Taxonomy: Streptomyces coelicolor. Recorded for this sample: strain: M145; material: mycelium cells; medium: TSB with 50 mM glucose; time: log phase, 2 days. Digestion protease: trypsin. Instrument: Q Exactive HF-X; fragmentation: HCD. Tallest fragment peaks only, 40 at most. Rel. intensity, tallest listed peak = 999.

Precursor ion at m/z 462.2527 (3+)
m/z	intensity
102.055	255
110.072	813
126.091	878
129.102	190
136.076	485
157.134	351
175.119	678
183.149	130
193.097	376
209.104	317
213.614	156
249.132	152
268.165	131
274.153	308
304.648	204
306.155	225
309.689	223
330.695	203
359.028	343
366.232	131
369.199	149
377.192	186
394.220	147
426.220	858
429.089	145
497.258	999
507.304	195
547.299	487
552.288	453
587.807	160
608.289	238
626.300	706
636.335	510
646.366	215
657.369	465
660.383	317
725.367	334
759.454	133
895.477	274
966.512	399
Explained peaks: [(102.055, "Imm-E"), (110.072, "Imm-H"), (126.091, "Imm-K(ac)-NH3"), (175.119, "y1"), (183.149, "a2"), (209.104, "internal AH"), (213.614, "y4++"), (249.132, "y5++"), (304.648, "y6-H2O++"), (306.155, "internal PAH"), (330.695, "b6++"), (369.199, "y3"), (377.192, "internal PAHA"), (426.220, "y4"), (497.258, "y5"), (547.299, "internal PAHAK[+42.0106]"), (552.288, "y10++"), (587.807, "y11++"), (608.289, "y6-H2O"), (626.300, "y6"), (636.335, "y12++"), (646.366, "internal PAHAK[+42.0106]V"), (660.383, "b6"), (725.367, "y7"), (759.454, "b7"), (895.477, "y8"), (966.512, "y9")]
Possible sequences:
  LPAHAK[+42.0106]VEAGGHR (prob. 0.99)
Chemical formula: C60H97N21O17 | Share of listed intensity explained: 75% | Bond coverage: 11 of 12 | Source protein: Aldehyde dehydrogenase (SCO5657, O86742) | Position in protein: 343-355 | Taxon: Streptomyces coelicolor | Observed mass: 1383.736 Da | Residues the ladder does not order: G11-H12